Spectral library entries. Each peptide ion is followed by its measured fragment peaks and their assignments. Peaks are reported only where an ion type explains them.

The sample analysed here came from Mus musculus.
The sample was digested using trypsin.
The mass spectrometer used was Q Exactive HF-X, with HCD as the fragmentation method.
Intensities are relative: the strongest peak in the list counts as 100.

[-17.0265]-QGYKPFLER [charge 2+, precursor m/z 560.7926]
101.071/5.3 <immonium Q>
102.056/4.7 <immonium E>
120.081/20.1 <immonium F>
136.076/19.9 <immonium Y>
175.119/22.8 <y1>
304.163/3.8 <y2>
395.235/3.5 <y6(2+)>
417.245/3.8 <y3>
460.218/3.2 <b4>
496.266/5.8 <y8-18(2+)>
564.320/6.6 <y4>
644.338/3.3 <y5-17>
661.368/100.0 <y5>
Assignment confidence: confident